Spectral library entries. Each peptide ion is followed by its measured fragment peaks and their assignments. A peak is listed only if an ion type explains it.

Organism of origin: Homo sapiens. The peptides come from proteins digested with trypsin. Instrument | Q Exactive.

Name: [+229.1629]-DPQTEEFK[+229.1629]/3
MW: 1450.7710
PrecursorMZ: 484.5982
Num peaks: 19
120.08 36 imm(F)
230.17 61 tag ion
345.20 83 b1
359.25 2 y1-NH3
376.27 100 y1
442.25 15 b2
523.34 34 y2
542.31 15 a3
570.31 28 b3
634.37 7 y3-H2O
643.36 5 a4
652.38 18 y3
653.34 11 b4-H2O
671.35 5 b4
763.42 3 y4-H2O
772.41 3 a5
781.43 4 y4
783.37 2 b5-NH3
800.40 3 b5
P(correct): 99%